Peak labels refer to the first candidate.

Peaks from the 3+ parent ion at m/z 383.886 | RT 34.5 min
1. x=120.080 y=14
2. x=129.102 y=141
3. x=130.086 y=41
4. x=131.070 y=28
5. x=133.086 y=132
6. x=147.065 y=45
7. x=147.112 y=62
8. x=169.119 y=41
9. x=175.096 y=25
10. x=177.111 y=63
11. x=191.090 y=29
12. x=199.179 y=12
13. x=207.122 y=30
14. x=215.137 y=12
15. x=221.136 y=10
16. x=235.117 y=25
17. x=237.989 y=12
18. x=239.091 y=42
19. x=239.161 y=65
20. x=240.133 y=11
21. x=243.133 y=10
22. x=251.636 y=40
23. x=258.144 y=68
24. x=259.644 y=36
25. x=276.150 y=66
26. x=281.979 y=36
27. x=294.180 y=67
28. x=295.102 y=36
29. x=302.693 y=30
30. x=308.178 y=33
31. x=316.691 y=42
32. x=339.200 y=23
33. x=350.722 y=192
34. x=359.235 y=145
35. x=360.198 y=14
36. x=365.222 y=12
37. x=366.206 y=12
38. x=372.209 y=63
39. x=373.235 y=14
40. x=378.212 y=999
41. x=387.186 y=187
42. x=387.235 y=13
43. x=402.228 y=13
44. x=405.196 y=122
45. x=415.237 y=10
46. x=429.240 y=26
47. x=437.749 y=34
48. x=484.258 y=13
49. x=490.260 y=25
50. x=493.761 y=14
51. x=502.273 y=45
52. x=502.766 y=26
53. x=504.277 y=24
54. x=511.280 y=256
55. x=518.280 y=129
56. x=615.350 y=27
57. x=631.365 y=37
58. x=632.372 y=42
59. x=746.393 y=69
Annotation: 147.112 y1, 276.150 y2, 405.196 y3, 518.280 y4, 259.644 y4^2, 631.365 y5, 746.393 y6, 511.280 y8^2, 632.372 b5, 316.691 b5^2, 373.235 b6^2, 437.749 b7^2, 502.273 b8^2, 129.102 y1-H2O, 130.086 y1-NH3, 258.144 y2-H2O, 387.186 y3-H2O, 502.766 y8-NH3^2, 387.235 b3-NH3, 251.636 b4-NH3^2, 615.350 b5-NH3, 308.178 b5-NH3^2, 429.240 b7-NH3^2, 493.761 b8-NH3^2, 378.212 parent-NH3^3, 215.137 internal IE-CO, 243.133 internal IE, 504.277 internal FKDL, 120.080 imm. F
Rank 1: KFKDLIEEK - 99%
Calculated mass: 1148.6441 Da; Intensity explained: 68%; Order taken from the database: F2-K3

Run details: Biological source: Homo sapiens. Fragmented by HCD.